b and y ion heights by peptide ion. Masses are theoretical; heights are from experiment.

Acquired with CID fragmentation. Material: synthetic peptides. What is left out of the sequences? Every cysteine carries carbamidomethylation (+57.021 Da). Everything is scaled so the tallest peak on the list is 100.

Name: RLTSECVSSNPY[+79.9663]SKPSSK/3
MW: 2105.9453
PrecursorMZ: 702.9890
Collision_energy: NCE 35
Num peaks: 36
234.145 1 y2
270.192 1 b2
321.177 1 y3
371.240 2 b3
374.176 2 b6++
418.230 21 y4
423.711 5 b7++
438.697 1 y7++
458.272 9 b4
467.227 10 b8++
487.223 100 y8++
544.245 16 y9++
546.325 3 y5
567.764 2 b10++
587.315 17 b5
616.290 2 b11++
631.277 15 y11++
633.357 7 y6
680.811 3 y12++
747.345 18 b6
760.826 3 y13++
781.321 2 b13++
845.369 5 b14++
846.414 39 b7
876.386 6 y7
919.387 2 y16++
933.446 18 b8
937.411 2 b16++
973.439 56 y8
975.929 5 y17++
980.927 2 b17++
1020.478 18 b9
1087.482 7 y9
1134.521 44 b10
1174.514 3 y10
1261.546 4 y11

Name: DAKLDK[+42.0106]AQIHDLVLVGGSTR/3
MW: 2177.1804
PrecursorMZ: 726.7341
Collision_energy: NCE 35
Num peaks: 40
276.167 2 y2
315.166 5 b3
345.201 1 y7++
357.195 2 b6++
363.199 3 y3
392.714 2 b7++
420.220 14 y4
428.250 16 b4
456.743 2 b8++
477.242 74 y5
513.285 3 b9++
543.277 12 b5
576.310 61 y6
577.320 35 y11++
581.814 23 b10++
633.862 7 y12++
639.328 51 b11++
689.394 100 y7
695.870 48 b12++
697.891 7 y13++
713.383 6 b6
733.410 3 y14++
745.404 55 b13++
784.420 7 b7
788.462 40 y8
801.946 49 b14++
818.462 38 y15++
851.480 54 b15++
875.976 64 y16++
879.991 15 b16++
901.547 24 y9
908.502 5 b17++
912.479 7 b8
932.518 92 y17++
952.018 5 b18++
996.565 6 y18++
1002.542 2 b19++
1016.573 31 y10
1025.563 16 b9
1153.632 9 y11

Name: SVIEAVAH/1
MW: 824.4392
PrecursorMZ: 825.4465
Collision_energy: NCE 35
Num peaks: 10
300.192 13 b3
326.182 21 y3
397.219 21 y4
429.234 17 b4
500.271 100 b5
526.262 32 y5
599.340 96 b6
639.346 21 y6
670.377 96 b7
738.414 9 y7

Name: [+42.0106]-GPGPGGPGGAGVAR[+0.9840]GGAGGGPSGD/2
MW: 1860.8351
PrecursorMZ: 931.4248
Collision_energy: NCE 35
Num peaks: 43
375.151 16 y4
408.188 5 b5
432.173 9 y5
465.209 6 b6
489.194 7 y6
546.215 32 y7
558.257 2 y14++
562.262 1 b7
617.253 4 y8
619.283 2 b8
658.821 1 b17++
674.274 5 y9
676.305 2 b9
687.331 2 b18++
715.842 3 b19++
731.295 51 y10
744.353 2 b20++
747.342 12 b10
792.879 2 b21++
804.363 17 b11
804.872 8 y21++
833.382 2 y22++
836.395 10 b22++
864.906 2 b23++
881.909 100 y23++
888.381 42 y11
903.432 19 b12
959.418 27 y12
974.469 12 b13
1058.486 3 y13
1115.508 22 y14
1131.554 6 b14
1186.545 6 y15
1188.576 5 b15
1243.566 7 y16
1245.597 6 b16
1316.634 24 b17
1373.656 6 b18
1397.640 12 y18
1430.677 7 b19
1454.662 10 y19
1487.699 11 b20
1608.736 2 y21

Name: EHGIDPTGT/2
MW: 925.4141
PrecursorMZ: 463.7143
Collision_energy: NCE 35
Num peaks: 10
177.087 26 y2
267.109 5 b2
375.187 63 y4
404.185 100 b8++
437.214 53 b4
490.214 16 y5
552.241 58 b5
649.294 11 b6
750.342 74 b7
807.363 53 b8

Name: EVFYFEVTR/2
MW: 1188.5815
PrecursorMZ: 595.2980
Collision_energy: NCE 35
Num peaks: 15
175.119 2 y1
229.118 8 b2
276.167 22 y2
375.235 29 y3
376.187 10 b3
481.243 27 y7++
504.278 50 y4
539.250 7 b4
651.346 100 y5
686.318 4 b5
814.409 34 y6
815.361 12 b6
914.429 2 b7
961.478 34 y7
1015.477 2 b8